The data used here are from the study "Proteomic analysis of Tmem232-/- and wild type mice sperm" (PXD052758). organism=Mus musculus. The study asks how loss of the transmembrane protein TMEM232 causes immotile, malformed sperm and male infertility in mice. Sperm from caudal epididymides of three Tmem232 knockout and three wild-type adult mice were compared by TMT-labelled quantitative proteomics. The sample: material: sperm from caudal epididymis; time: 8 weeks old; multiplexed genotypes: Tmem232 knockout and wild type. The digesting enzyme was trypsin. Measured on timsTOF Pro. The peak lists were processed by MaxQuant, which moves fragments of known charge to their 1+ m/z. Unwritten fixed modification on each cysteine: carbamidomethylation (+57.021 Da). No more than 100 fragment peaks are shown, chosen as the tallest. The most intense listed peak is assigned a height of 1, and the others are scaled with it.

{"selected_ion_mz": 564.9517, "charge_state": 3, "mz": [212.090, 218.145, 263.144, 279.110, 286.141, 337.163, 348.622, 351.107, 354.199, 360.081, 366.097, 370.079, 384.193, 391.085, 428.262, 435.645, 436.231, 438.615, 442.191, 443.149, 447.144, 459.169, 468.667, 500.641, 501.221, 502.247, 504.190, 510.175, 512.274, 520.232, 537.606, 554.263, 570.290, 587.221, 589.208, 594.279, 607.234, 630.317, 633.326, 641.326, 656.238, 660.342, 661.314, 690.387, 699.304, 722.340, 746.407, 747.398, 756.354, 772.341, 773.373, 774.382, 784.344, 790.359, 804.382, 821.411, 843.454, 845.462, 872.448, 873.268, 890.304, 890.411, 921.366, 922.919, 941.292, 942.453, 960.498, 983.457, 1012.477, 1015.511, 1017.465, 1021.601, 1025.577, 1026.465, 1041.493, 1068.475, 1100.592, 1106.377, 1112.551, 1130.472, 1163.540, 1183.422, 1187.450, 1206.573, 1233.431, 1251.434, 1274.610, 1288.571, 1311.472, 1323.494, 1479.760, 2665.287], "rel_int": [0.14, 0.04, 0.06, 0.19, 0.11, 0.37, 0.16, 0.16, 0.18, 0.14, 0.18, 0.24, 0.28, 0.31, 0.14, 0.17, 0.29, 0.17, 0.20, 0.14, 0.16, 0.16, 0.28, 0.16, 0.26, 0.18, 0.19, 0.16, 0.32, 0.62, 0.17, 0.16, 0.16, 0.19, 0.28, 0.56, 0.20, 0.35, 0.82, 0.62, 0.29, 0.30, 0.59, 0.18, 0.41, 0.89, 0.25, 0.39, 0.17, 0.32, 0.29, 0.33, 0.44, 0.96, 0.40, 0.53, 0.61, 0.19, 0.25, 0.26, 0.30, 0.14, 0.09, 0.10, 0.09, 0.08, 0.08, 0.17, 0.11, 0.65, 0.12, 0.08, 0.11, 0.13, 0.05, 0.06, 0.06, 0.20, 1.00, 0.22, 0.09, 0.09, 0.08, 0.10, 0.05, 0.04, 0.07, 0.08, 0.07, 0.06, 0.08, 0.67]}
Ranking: {"[+26.0157]-HWPFQVVNDGDKPK": "less likely"}
Ions assigned: 722.340 = b5, 641.326 = y6-18, 594.279 = b4, 821.411 = b6, 804.382 = b6-17, 773.373 = y7, 872.448 = y8, 756.354 = y7-17, 1206.573 = b10